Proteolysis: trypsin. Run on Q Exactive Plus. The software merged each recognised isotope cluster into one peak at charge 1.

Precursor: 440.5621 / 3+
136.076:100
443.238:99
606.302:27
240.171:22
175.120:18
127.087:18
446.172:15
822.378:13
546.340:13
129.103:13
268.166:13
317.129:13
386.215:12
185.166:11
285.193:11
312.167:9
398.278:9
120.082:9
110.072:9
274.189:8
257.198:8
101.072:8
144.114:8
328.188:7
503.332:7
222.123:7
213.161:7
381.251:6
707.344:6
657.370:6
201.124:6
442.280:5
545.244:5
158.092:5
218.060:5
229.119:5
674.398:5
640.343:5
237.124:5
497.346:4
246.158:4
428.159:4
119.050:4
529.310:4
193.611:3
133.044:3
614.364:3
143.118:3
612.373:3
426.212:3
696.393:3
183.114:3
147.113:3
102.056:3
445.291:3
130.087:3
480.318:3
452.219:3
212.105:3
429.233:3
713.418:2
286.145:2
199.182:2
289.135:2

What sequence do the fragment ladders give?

The neutral mass is 1318.664 Da for the 3+ precursor at m/z 440.5621.

The y series goes from the C-terminus, and its starting value is water plus a proton (19.018):
y1 175.120: +156.102 = R
y2 274.189: +99.069 = V
y3 445.291: +171.102 = K(+43.01)
y4 546.340: +101.049 = T
y5 674.398: +128.058 = Q
From the last y ion to the intact peptide (MH+): 645.27 = an unread stretch

b ions in order from the N-terminus, measured from a proton (1.007):
b2 218.060: +217.053 = a gap consistent with C(+57.02) + G
b3 317.129: +99.069 = V
b4 446.172: +129.043 = E
b5 545.244: +99.072 = V

Between the cleavages of b 545.244 and y 674.398, by the precursor mass: 101.04 = T

So far the sequence reads <217.053>VEVTQTK[Carbamyl]VR, with masses in place of the unread parts.

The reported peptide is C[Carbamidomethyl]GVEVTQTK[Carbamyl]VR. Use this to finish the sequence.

217.053: C[Carbamidomethyl]G, 217.052 by calculation
The whole peptide comes to 1318.666 Da, against 1318.664 measured.

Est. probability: 90%
Fragment annotation:
  101.072 immonium Q
  102.056 immonium E
  133.044 a1
  158.092 y1-NH3
  175.120 y1
  218.060 b2
  274.189 y2
  289.135 a3
  317.129 b3
  428.159 b4-H2O
  445.291 y3
  446.172 b4
  529.310 y4-NH3
  545.244 b5
  546.340 y4
  657.370 y5-NH3
  674.398 y5